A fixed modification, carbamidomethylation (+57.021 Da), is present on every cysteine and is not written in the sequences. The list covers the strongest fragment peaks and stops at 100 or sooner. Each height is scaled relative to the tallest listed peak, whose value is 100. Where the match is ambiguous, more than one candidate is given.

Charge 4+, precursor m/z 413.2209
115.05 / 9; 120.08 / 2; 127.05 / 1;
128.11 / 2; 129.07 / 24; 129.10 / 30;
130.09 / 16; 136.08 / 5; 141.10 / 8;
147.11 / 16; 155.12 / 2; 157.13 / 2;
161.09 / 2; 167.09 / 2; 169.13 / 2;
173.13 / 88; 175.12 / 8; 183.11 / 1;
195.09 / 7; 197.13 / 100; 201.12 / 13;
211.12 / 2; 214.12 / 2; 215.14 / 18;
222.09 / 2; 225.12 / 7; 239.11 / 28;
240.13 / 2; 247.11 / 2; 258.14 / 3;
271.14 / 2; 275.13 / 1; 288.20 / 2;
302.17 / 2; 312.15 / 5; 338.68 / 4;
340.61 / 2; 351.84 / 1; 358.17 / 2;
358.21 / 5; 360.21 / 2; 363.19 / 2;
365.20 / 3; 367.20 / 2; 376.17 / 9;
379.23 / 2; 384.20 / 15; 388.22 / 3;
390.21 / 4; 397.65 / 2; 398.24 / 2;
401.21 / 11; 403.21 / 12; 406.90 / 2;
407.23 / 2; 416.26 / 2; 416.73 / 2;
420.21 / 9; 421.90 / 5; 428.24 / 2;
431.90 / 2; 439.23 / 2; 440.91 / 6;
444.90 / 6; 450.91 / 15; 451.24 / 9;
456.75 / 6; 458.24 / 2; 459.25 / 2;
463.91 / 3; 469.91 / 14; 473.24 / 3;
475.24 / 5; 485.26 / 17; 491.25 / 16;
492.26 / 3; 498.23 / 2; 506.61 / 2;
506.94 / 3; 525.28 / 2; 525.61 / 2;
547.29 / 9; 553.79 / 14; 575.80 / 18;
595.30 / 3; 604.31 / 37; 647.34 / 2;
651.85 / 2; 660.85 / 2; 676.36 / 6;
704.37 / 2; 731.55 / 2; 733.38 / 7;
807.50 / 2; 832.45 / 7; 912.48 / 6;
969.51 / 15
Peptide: EISITHHVK[GG]AGSEK, 0.99
PTMs: a diglycine remnant of ubiquitin on K9 | Molecular formula: C70H116N22O24 | Theoretical neutral mass: 1648.8533 Da | Precursor error: +0.7 ppm | Share of listed intensity explained: 37% | Backbone bonds with an ion: 11 of 13 | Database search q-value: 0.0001 | Source protein: Ribosomal protein S6 kinase alpha-1 (Rps6ka1, P18653) | Residues: 43-56 | Neutral mass: 1648.854 Da | Stretches of unproven order: E1-I2, S12-E13
Peaks accounted for: 129.10 = y1-H2O, 130.09 = y1-NH3, 147.11 = y1, 215.14 = a2, 225.12 = b2-H2O, 258.14 = y2-H2O, 302.17 = a3, 312.15 = b3-H2O, 363.19 = y3, 367.20 = y6++, 376.17 = THH internal, 403.21 = y10+++, 416.73 = y7++, 420.21 = y4, 439.23 = SITH internal, 440.91 = y11+++, 458.24 = K[GG]AGS internal, 459.25 = b8++, 469.91 = y12+++, 473.24 = y5-H2O, 475.24 = THHV internal, 485.26 = y8++, 491.25 = y5, 553.79 = y9++, 595.30 = y10-H2O++, 604.31 = y10++, 651.85 = y11-H2O++, 660.85 = y11++, 704.37 = y12++, 733.38 = y6, 832.45 = y7, 969.51 = y8

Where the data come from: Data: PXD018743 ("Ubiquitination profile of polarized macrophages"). Sample: Mus musculus. Sample details: material: macrophages; treatment: vehicle (PBS); extract: K-ε-GG ubiquitin remnant peptide enrichment. Proteins were subjected to digestion with trypsin. Acquired on Q Exactive with HCD.